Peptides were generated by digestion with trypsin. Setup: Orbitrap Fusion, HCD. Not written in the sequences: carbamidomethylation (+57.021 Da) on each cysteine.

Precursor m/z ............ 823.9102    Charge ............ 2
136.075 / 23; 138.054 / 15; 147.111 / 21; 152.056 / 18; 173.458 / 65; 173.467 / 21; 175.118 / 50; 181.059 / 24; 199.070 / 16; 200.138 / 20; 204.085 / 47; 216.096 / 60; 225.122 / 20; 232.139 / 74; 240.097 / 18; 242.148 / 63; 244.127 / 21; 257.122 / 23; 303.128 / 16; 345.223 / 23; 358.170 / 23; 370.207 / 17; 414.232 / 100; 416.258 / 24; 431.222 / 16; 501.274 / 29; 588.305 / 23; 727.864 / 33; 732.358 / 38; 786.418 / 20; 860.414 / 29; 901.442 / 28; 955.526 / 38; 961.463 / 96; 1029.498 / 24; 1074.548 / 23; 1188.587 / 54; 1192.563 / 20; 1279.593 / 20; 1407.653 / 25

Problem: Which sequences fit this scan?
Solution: SQSGVNITQGSSPATGR, probability 99%

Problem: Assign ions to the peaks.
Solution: {"y1": 175.118, "b2-NH3": 199.070, "b2": 216.096, "y2": 232.139, "internal SGV": 244.127, "b3": 303.128, "y8-NH3(2+)": 358.170, "y5": 501.274, "y6": 588.305, "y8": 732.358, "y9": 860.414, "y10": 961.463, "y11": 1074.548, "y12": 1188.587}

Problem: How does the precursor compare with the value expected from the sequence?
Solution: theoretical_mz=823.9083; error=+2.3 ppm.

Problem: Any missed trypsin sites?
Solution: None.